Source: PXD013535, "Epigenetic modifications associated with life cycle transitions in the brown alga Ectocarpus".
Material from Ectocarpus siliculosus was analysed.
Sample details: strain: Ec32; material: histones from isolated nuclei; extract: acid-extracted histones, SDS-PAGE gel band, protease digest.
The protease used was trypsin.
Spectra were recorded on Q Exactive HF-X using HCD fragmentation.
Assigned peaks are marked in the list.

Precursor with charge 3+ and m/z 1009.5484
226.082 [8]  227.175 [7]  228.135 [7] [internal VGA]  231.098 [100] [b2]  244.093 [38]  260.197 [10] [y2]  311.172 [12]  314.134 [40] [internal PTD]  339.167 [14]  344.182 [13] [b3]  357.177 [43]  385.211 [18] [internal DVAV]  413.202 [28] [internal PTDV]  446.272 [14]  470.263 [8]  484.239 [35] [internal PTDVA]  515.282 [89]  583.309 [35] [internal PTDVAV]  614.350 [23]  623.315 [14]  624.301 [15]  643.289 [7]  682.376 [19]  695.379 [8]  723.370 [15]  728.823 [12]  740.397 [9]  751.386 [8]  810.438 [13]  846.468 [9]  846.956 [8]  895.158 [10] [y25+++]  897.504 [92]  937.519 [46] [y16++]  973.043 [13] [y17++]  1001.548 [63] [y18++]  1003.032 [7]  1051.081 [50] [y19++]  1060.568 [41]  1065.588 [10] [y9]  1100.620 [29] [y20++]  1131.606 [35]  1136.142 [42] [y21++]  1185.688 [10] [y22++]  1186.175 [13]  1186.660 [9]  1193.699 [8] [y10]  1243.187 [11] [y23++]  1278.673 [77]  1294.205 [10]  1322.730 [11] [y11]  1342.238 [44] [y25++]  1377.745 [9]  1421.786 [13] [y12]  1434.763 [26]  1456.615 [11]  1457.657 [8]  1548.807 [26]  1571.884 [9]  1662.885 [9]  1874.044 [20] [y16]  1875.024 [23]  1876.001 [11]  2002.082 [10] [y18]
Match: TEIPTDVAVVGAPQQVVEKEYSIEAILK [confident]
Precursor mass error: +0.3 ppm
Matched intensity: 45%
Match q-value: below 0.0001
Taxon: Ectocarpus siliculosus
Observed mass: 3025.623 Da
Residues whose order the peaks leave open: T1-E2, P4-T5, P13-V16, E20-I26, L27-K28
Likely co-fragmented peptide: ENILNGVFAYPSVVPEAAK (2+), giving 244.093 = b2, 357.177 = b3, 470.263 = b4, 515.282 = y5, 614.350 = y6, 740.397 = b7, 897.504 = y9, 1060.568 = y10, 1131.606 = y11, 1278.673 = y12, 1377.745 = y13, 1434.763 = y14, 1548.807 = y15